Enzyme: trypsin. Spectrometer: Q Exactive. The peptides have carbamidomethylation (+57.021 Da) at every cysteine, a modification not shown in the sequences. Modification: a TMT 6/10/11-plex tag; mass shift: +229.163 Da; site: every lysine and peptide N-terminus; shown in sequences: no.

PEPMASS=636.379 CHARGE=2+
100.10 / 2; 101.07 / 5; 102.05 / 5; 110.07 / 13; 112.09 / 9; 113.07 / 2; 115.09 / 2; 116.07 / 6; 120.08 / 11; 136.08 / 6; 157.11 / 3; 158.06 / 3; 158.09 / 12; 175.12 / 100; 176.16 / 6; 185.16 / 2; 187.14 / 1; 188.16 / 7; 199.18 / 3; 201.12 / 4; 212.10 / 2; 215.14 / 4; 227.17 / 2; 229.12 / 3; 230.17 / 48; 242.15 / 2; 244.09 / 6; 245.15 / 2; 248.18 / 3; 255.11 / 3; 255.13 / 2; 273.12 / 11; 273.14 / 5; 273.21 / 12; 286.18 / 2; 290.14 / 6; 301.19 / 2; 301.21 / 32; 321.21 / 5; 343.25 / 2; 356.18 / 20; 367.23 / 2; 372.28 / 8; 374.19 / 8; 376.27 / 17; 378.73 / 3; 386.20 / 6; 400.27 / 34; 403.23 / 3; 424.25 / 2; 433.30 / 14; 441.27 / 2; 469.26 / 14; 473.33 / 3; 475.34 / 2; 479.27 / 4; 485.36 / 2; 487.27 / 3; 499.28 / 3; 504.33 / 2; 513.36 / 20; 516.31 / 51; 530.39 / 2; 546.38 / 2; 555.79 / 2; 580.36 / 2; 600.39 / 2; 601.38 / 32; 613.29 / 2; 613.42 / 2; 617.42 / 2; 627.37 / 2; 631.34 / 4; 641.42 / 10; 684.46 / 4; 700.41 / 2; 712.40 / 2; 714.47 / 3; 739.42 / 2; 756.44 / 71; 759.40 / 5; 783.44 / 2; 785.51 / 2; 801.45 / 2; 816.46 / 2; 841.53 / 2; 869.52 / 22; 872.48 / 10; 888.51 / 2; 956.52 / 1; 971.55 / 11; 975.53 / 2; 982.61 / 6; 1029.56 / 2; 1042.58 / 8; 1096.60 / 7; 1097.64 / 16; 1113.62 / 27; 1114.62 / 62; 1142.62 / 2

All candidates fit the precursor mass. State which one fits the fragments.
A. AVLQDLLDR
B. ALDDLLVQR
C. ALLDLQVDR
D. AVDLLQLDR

Answer: A
How many b and y ions does each candidate match? 16 for A, 4 for B, 6 for C and 10 for D.

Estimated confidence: 99%
Fragment ions: {"175.12": "y1", "290.14": "y2", "403.23": "y3", "516.31": "y4", "631.34": "y5", "759.40": "y6", "872.48": "y7", "971.55": "y8", "301.21": "b1", "400.27": "b2", "513.36": "b3", "641.42": "b4", "756.44": "b5", "869.52": "b6", "982.61": "b7", "1097.64": "b8", "157.11": "y1-H2O", "158.09": "y1-NH3", "273.12": "y2-NH3", "386.20": "y3-NH3", "499.28": "y4-NH3", "739.42": "b5-NH3", "273.21": "a1", "372.28": "a2", "485.36": "a3", "613.42": "a4", "841.53": "a6", "627.37": "precursor-H2O 2+", "199.18": "int LL-CO", "201.12": "int DL-CO", "227.17": "int LL", "229.12": "int DL", "242.15": "int LQ", "244.09": "int QD", "101.07": "immonium Q", "112.09": "immonium R-NH3", "230.17": "whole tag"}